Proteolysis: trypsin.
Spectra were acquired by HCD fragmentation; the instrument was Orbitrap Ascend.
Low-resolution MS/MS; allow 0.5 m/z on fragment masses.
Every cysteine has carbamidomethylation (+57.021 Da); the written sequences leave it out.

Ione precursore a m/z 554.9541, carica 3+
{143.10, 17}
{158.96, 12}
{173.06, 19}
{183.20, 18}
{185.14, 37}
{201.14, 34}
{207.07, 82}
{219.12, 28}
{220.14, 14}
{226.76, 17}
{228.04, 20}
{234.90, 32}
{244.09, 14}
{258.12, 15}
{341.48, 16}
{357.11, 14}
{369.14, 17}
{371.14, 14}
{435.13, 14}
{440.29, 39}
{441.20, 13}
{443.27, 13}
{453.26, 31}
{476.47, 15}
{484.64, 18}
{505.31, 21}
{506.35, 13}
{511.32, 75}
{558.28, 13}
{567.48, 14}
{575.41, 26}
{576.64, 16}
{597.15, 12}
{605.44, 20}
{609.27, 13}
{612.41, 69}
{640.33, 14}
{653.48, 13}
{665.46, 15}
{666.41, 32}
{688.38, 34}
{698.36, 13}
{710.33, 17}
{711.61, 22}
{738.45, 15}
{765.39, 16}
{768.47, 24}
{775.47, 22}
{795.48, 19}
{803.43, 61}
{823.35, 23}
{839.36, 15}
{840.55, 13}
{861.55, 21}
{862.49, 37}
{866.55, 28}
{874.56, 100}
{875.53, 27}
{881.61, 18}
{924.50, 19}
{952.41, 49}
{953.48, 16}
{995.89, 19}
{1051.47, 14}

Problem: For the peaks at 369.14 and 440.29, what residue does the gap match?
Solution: Peak-to-peak difference 71.15; matches alanine (A), residue mass 71.04.

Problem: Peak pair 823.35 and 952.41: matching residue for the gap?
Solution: The spacing comes out at 129.06. That corresponds to glutamate (E), residue mass 129.04.

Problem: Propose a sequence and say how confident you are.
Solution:
1) LDSHPCLEVTAAALR(+10) [0.99]

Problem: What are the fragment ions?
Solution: 511.32 y5, 612.41 y6, 952.41 b8, 440.29 y4, 185.14 y1, 201.14 a2, 453.26 b4, 823.35 b7, 775.47 y14²⁺, 369.14 y3, 710.33 b6, 1051.47 b9, 441.20 y4 M+1